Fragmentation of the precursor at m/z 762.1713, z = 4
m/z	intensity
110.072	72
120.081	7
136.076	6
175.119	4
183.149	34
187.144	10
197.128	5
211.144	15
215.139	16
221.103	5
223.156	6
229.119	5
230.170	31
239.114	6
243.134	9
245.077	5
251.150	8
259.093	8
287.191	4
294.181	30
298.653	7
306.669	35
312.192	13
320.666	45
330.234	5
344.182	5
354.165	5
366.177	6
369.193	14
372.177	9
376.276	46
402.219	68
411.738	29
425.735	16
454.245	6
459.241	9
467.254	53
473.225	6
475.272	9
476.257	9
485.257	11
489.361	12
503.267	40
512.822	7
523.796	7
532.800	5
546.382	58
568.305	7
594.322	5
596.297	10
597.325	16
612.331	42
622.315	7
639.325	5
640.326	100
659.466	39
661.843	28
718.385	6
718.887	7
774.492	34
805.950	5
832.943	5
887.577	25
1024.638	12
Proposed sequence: [+229.1629]-GDTHPLTLEEILDETQHLDIGLK[+229.1629] (confidence 99%)
Calculated mass: 3044.6436 Da
Matched intensity: 89%
Backbone bonds with an ion: 18 of 22
Taxon: Mus musculus
Precursor neutral mass: 3044.656 Da
Stretches of unproven order: L12-Q16
Interpreted peaks:
110.072	72	immonium H
120.081	7	none
136.076	6	none
175.119	4	none
183.149	34	PL-CO internal
187.144	10	LT-CO internal
197.128	5	LT-H2O internal
211.144	15	PL internal
215.139	16	LT internal
221.103	5	TH-H2O internal
223.156	6	HL-CO internal
229.119	5	LD internal
230.170	31	tag ion
239.114	6	TH internal
243.134	9	LE internal
245.077	5	DE internal
251.150	8	HL internal
259.093	8	EE internal
287.191	4	b1
294.181	30	PLT-H2O internal
298.653	7	none
306.669	35	none
312.192	13	PLT internal
320.666	45	b4++
330.234	5	y4++
344.182	5	TLE internal
354.165	5	LEE-H2O internal
366.177	6	HLD internal
369.193	14	b5++
372.177	9	LEE internal
376.276	46	y1
402.219	68	b2
411.738	29	none
425.735	16	b6++
454.245	6	none
459.241	9	none
467.254	53	b7-H2O++
473.225	6	TLEE internal
475.272	9	a3
476.257	9	b7++
485.257	11	b3-H2O
489.361	12	y2
503.267	40	b3
512.822	7	y7++
523.796	7	b8-H2O++
532.800	5	b8++
546.382	58	y3
568.305	7	none
594.322	5	none
596.297	10	none
597.325	16	b9++
612.331	42	a4
622.315	7	b4-H2O
639.325	5	none
640.326	100	b4
659.466	39	y4
661.843	28	b10++
718.385	6	b11++
718.887	7	b11++ isotope
774.492	34	y5
805.950	5	y12++
832.943	5	none
887.577	25	y6
1024.638	12	y7

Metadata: Sample origin: Mus musculus. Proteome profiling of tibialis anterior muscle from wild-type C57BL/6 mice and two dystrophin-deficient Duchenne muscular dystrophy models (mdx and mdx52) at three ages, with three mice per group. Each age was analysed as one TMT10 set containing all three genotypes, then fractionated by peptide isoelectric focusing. Digestion was done with trypsin. Recorded with HCD fragmentation (instrument: Q Exactive).